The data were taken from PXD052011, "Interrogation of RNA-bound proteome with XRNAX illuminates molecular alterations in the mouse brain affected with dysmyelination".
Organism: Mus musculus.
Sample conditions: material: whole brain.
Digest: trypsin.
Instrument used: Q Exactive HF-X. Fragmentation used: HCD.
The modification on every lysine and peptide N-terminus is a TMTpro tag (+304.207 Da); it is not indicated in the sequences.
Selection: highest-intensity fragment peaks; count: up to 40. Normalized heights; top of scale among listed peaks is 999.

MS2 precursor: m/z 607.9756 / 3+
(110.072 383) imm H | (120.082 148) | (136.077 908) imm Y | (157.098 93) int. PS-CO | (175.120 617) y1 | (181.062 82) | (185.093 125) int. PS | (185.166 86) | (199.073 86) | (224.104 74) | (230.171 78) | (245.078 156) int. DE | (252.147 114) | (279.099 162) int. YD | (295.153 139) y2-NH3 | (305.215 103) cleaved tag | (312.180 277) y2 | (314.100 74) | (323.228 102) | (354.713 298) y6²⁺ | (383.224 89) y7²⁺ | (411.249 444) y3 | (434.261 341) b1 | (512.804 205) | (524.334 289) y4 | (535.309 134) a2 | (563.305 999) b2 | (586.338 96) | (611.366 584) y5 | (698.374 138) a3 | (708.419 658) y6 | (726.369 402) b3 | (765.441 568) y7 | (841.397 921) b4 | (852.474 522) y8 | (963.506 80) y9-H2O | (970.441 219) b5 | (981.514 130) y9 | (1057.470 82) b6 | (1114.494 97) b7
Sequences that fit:
1) Q[Deamidated]EYDESGPSIVHR [0.99]
Mods: deamidation on Q1 | Molecular formula: C72[13C]7H121N19[15N]2O28 | Backbone bonds with an ion: 12 of 12 | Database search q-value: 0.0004 | Order taken from the database: none